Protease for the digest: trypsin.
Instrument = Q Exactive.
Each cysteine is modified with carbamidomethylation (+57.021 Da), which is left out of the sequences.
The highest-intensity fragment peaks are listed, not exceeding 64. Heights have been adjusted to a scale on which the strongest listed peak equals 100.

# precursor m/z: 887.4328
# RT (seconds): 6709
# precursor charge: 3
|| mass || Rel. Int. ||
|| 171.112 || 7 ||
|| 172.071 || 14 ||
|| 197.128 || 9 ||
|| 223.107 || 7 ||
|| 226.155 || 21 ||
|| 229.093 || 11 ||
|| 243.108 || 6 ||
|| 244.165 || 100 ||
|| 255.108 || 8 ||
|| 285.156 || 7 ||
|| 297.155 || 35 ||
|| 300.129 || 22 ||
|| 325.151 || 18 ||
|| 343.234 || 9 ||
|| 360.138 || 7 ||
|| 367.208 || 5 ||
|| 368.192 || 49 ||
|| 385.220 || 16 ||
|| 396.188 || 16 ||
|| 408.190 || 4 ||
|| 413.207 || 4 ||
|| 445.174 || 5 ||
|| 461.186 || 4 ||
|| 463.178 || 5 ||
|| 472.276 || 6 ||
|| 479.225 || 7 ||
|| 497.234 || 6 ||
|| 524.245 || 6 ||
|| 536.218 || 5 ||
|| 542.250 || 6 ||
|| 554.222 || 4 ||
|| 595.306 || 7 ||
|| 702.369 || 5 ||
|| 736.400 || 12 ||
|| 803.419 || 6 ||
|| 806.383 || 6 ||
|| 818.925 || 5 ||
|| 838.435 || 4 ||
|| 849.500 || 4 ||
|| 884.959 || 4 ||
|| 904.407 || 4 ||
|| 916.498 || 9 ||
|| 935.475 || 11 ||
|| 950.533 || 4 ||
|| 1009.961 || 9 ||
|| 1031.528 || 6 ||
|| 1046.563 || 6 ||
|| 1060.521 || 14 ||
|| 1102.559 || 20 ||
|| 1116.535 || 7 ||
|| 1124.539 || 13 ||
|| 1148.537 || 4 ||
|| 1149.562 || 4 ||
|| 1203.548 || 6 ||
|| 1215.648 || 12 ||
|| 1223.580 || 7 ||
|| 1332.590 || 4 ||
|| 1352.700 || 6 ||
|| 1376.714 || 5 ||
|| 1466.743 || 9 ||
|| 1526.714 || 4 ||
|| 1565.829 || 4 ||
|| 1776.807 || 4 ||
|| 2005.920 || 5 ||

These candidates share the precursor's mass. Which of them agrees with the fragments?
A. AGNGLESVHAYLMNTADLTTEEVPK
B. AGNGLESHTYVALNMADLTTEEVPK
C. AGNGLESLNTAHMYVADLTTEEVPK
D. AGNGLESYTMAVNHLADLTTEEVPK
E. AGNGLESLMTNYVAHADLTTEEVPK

Choice D (AGNGLESYTMAVNHLADLTTEEVPK). Matched b and y fragment ions: 13 for A, 13 for B, 13 for C, 18 for D and 13 for E.

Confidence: almost certain
Assignments: {"171.112": "int GL", "172.071": "int GN", "197.128": "int VP", "226.155": "y2-H2O", "229.093": "int GNG", "243.108": "b3", "244.165": "y2", "285.156": "int NGL", "300.129": "b4", "343.234": "y3", "360.138": "int TEE", "385.220": "a5", "396.188": "b5-NH3", "413.207": "b5", "461.186": "int TTEE", "472.276": "y4", "524.245": "b6-H2O", "542.250": "b6", "702.369": "y6", "803.419": "y7", "806.383": "b16-H2O++", "818.925": "y15++", "916.498": "y8", "1031.528": "y9", "1102.559": "y10", "1124.539": "y20++", "1215.648": "y11", "1352.700": "y12", "1466.743": "y13", "1565.829": "y14"}